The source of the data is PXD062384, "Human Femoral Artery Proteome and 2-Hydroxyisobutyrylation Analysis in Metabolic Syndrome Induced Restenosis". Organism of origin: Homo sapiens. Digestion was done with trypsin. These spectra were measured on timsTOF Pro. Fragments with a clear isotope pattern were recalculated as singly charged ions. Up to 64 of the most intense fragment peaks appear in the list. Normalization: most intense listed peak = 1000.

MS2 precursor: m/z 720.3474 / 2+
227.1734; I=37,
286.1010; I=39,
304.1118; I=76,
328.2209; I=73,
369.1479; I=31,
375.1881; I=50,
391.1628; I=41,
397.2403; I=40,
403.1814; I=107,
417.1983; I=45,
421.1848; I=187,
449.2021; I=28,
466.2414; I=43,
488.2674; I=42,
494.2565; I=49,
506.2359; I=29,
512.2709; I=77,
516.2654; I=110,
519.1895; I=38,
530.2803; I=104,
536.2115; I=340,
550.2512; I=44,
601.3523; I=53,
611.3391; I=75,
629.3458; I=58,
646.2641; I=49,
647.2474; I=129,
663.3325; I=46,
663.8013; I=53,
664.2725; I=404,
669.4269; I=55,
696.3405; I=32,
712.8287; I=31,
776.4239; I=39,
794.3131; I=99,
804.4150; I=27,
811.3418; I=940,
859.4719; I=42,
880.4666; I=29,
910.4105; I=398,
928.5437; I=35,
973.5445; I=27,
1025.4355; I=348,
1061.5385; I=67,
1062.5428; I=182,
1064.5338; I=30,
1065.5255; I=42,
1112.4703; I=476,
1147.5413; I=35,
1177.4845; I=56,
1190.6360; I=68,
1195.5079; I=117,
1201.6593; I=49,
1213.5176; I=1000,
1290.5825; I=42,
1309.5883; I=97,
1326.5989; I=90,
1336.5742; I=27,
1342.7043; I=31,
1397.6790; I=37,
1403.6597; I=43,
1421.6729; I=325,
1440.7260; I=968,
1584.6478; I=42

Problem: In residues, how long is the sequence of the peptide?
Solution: Peptide length = 12 residues.

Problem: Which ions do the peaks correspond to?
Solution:
* 421.1848 = y3
* 536.2115 = y4
* 664.2725 = y5
* 811.3418 = y6
* 910.4105 = y7
* 1025.4355 = y8
* 1112.4703 = y9
* 1213.5176 = y10
* 1326.5989 = y11
* 663.8013 = y11++
* 227.1734 = b2
* 328.2209 = b3
* 530.2803 = b5
* 629.3458 = b6
* 776.4239 = b7
* 519.1895 = y4-NH3
* 646.2641 = y5-H2O
* 647.2474 = y5-NH3
* 794.3131 = y6-NH3
* 1195.5079 = y10-H2O
* 1309.5883 = y11-NH3
* 397.2403 = b4-H2O
* 512.2709 = b5-H2O
* 611.3391 = b6-H2O
* 601.3523 = a6
* 286.1010 = int(TSD-H2O)
* 304.1118 = int(TSD)
* 391.1628 = int(FQD)
* 403.1814 = int(TSDV)
* 417.1983 = int(LTSD)
* 449.2021 = int(SDVF)

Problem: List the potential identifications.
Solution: ILTSDVFQDC[Carbamidomethyl]NK (very strong)

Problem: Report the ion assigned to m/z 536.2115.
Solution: The peak at m/z 536.2115 belongs to y4, i.e. the last 4 residues (DCNK), charge 1+.

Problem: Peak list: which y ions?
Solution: y3, y4, y5, y6, y7, y8, y9, y10 and y11.